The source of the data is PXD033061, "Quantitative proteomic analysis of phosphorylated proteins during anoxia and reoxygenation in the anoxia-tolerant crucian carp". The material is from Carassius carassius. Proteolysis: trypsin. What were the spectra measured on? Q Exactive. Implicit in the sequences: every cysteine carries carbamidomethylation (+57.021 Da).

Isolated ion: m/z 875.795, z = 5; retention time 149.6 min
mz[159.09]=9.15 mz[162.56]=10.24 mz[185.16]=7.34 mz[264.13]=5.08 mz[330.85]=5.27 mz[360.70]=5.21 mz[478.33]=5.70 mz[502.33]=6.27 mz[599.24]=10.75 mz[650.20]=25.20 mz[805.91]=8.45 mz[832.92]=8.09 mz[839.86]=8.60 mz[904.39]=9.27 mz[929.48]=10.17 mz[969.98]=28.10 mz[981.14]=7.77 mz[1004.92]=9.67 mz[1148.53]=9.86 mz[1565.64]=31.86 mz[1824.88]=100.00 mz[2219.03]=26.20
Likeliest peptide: DRDHGGPEGM(+15.99)EPDGVIESNWNEITDNFDDMNLKETLLR
Confidence in the match: weak, 60%
Measured neutral mass: 4373.939 Da
Peak labels: 502.33 y4; 1824.88 y15; 599.24 b11++; 1565.64 b15; 839.86 b16++; 904.39 b17++; 1004.92 b19++; 159.09 imm. W